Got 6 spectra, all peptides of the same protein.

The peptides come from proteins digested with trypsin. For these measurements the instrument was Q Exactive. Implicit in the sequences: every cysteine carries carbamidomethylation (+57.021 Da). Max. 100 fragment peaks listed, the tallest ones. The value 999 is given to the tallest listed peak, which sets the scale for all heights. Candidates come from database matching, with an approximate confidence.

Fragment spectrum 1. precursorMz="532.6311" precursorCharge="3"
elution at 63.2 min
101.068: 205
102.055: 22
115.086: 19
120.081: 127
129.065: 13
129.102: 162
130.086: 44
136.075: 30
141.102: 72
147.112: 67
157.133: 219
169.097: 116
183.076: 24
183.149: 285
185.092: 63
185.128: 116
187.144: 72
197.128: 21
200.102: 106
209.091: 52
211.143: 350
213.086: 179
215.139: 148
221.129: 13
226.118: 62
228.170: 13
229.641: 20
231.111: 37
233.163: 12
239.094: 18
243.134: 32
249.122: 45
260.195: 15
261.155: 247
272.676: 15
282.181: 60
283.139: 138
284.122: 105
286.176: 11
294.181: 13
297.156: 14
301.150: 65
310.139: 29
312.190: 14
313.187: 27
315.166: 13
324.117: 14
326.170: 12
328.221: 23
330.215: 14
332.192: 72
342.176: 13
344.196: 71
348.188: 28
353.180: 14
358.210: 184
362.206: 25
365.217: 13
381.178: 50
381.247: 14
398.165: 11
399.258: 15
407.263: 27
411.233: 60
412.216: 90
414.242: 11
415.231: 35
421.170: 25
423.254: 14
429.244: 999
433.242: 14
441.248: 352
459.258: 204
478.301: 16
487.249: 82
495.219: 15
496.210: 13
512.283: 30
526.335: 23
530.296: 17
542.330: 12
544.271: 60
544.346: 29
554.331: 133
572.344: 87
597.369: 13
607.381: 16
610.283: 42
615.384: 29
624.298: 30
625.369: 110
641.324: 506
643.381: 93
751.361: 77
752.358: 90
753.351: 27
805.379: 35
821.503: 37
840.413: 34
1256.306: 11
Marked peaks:
- 147.112: y(1)
- 261.155: y(2)
- 332.192: y(3)
- 429.244: y(4)
- 544.271: y(5)
- 641.324: y(6)
- 840.413: y(8)
- 185.128: b(2)
- 282.181: b(3)
- 542.330: b(5)
- 643.381: b(6)
- 129.102: y(1)-H2O
- 130.086: y(1)-NH3
- 315.166: y(3)-NH3
- 411.233: y(4)-H2O
- 412.216: y(4)-NH3
- 624.298: y(6)-NH3
- 752.358: y(7)-NH3
- 625.369: b(6)-H2O
- 157.133: a(2)
- 615.384: a(6)
- 141.102: internal AP-CO
- 169.097: internal AP
- 183.149: internal PL-CO
- 185.092: internal PD-CO
- 187.144: internal TI-CO
- 197.128: internal TI-H2O
- 200.102: internal AQ
- 211.143: internal PL
- 213.086: internal PD
- 215.139: internal TI
- 221.129: internal FT-CO
- 226.118: internal QP
- 231.111: internal FT-H2O
- 249.122: internal FT
- 283.139: internal PAN
- 284.122: internal DPA
- 286.176: internal TIA
- 297.156: internal AQP
- 310.139: internal PDP
- 313.187: internal IAQ
- 344.196: internal LFT-H2O
- 358.210: internal PLF
- 362.206: internal LFT
- 381.178: internal PDPA
- 398.165: internal DPAN
- 433.242: internal FTIA
- 459.258: internal PLFT
- 495.219: internal PDPAN
- 572.344: internal PLFTI
- 120.081: imm(F)
Suggested sequence: LAPLFTIAQPDPANK (secure)

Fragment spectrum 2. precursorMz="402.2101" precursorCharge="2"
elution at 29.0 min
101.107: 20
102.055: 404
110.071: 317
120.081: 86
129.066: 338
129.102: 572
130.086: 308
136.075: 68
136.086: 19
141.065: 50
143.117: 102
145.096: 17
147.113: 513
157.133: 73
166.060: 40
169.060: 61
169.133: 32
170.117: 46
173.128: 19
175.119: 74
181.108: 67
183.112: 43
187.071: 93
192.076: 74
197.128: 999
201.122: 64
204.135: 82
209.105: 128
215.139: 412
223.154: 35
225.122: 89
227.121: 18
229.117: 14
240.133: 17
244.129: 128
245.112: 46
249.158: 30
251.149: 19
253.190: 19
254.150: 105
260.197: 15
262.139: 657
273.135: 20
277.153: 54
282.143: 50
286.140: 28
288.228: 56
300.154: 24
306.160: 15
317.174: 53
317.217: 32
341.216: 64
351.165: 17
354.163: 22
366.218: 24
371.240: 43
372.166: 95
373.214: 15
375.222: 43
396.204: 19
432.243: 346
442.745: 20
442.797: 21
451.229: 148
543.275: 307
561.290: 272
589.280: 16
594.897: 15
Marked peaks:
- 147.113: y(1)
- 262.139: y(2)
- 375.222: y(3)
- 432.243: y(4)
- 561.290: y(5)
- 129.102: y(1)-H2O
- 130.086: y(1)-NH3
- 244.129: y(2)-H2O
- 245.112: y(2)-NH3
- 543.275: y(5)-H2O
- 225.122: b(2)-H2O
- 354.163: b(3)-H2O
- 102.055: a(1)
- 215.139: a(2)
- 169.060: internal EG-H2O
- 187.071: internal EG
- 201.122: internal ID-CO
- 229.117: internal ID
- 282.143: internal IEG-H2O
- 286.140: internal GID
- 300.154: internal IEG
- 101.107: imm(K)
Suggested sequence: EIEGIDK (secure)

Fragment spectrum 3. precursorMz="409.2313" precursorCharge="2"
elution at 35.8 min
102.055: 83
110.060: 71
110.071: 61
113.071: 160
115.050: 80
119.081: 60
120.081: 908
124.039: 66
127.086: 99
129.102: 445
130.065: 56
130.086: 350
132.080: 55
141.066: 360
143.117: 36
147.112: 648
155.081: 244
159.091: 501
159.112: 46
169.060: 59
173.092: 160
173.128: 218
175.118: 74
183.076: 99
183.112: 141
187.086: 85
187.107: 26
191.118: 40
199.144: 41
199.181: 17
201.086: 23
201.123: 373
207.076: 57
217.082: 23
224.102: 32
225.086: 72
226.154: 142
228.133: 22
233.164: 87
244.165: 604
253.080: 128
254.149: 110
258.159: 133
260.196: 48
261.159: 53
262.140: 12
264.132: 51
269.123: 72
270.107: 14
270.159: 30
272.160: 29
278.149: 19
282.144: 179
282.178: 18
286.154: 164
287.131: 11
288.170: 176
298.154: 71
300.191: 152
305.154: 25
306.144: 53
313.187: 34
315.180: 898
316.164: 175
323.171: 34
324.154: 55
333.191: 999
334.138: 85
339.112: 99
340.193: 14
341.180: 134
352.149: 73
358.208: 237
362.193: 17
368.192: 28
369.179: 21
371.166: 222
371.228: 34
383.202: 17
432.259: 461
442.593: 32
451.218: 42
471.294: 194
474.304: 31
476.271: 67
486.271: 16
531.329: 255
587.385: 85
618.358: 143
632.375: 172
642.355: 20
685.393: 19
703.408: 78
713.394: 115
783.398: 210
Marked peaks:
- 147.112: y(1)
- 333.191: y(2)
- 432.259: y(3)
- 531.329: y(4)
- 632.375: y(5)
- 703.408: y(6)
- 287.131: b(3)
- 129.102: y(1)-H2O
- 130.086: y(1)-NH3
- 315.180: y(2)-H2O
- 316.164: y(2)-NH3
- 169.060: b(2)-NH3
- 269.123: b(3)-H2O
- 270.107: b(3)-NH3
- 368.192: b(4)-H2O
- 369.179: b(4)-NH3
- 254.149: internal ATV-H2O
- 272.160: internal ATV
- 282.178: internal TVV-H2O
- 300.191: internal TVV
- 371.228: internal ATVV
- 486.271: internal TVVW
- 159.091: imm(W)
Suggested sequence: NATVVWK (secure)

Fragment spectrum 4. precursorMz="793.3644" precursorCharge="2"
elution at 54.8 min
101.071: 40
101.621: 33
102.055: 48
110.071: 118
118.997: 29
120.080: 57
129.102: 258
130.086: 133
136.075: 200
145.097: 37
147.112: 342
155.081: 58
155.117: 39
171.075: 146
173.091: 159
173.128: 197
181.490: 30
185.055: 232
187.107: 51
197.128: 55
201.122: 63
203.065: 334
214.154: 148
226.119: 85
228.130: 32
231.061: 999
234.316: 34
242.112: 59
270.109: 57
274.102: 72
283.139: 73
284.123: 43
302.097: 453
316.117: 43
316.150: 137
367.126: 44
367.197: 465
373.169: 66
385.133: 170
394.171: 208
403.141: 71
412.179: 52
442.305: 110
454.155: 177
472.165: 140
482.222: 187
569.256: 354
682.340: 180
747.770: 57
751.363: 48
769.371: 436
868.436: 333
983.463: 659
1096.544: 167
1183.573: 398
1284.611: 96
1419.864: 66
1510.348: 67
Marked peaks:
- 147.112: y(1)
- 367.197: y(3)
- 482.222: y(4)
- 569.256: y(5)
- 682.340: y(6)
- 769.371: y(7)
- 868.436: y(8)
- 983.463: y(9)
- 1096.544: y(10)
- 1183.573: y(11)
- 1284.611: y(12)
- 231.061: b(2)
- 302.097: b(3)
- 403.141: b(4)
- 129.102: y(1)-H2O
- 130.086: y(1)-NH3
- 751.363: y(7)-H2O
- 385.133: b(4)-H2O
- 472.165: b(5)-H2O
- 203.065: a(2)
- 274.102: a(3)
- 145.097: internal AT-CO
- 155.081: internal AT-H2O
- 173.091: internal AT
- 173.128: internal SI-CO
- 187.107: internal VS
- 201.122: internal SI
- 316.150: internal SID
- 373.169: internal LSDG
- 136.075: imm(Y)
Suggested sequence: DDATSIDVSLSDGYK (secure)

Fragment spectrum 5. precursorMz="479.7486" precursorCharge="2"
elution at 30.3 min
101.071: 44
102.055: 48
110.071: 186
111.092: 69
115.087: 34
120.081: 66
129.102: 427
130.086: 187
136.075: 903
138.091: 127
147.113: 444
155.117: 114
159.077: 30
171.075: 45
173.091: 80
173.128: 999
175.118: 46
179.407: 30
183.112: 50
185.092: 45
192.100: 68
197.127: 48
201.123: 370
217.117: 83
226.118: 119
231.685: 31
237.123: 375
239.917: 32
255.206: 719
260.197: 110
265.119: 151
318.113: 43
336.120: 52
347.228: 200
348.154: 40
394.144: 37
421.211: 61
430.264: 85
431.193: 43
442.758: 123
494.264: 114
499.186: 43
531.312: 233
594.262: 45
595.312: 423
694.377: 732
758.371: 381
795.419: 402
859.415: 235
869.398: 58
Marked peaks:
- 147.113: y(1)
- 260.197: y(2)
- 347.228: y(3)
- 494.264: y(4)
- 595.312: y(5)
- 758.371: y(6)
- 859.415: y(7)
- 201.123: b(2)
- 129.102: y(1)-H2O
- 130.086: y(1)-NH3
- 430.264: y(4)-CH4SO
- 531.312: y(5)-CH4SO
- 694.377: y(6)-CH4SO
- 795.419: y(7)-CH4SO
- 421.211: y(7)-H2O^2+
- 183.112: b(2)-H2O
- 594.262: b(5)-H2O
- 173.128: a(2)
- 237.123: internal TY-CO
- 265.119: internal TY
- 318.113: internal TM(+15.99)S-H2O
- 336.120: internal TM(+15.99)S
- 499.186: internal YTM(+15.99)S
- 136.075: imm(Y)
Suggested sequence: VTYTM(+15.99)SIK (secure)

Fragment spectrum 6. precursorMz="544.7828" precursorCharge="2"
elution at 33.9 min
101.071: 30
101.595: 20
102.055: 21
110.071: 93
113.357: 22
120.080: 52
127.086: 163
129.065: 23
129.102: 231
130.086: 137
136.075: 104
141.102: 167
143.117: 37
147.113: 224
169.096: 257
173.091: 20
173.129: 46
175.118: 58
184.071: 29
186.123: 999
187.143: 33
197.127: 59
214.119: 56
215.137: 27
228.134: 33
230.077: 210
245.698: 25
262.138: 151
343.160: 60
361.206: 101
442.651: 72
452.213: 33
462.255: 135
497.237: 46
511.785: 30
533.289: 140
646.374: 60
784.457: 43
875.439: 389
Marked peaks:
- 147.113: y(1)
- 262.138: y(2)
- 361.206: y(3)
- 462.255: y(4)
- 533.289: y(5)
- 646.374: y(6)
- 875.439: y(8)
- 214.119: b(2)
- 129.102: y(1)-H2O
- 130.086: y(1)-NH3
- 186.123: a(2)
- 173.091: internal AT
- 228.134: internal NL
- 230.077: internal DN
- 343.160: internal DNL
Suggested sequence: NVDNLATVDK (secure)

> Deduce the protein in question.
Lipoprotein (HMPREF9195_01444, A0AA87NQL0, Treponema medium).

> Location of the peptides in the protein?
NVDNLATVDK (215-224), EIEGIDK (367-373), LAPLFTIAQPDPANK (374-388), NATVVWK (428-434), VTYTMSIK (513-520), DDATSIDVSLSDGYK (690-704).

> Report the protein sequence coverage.
62 of 770 residues (8%).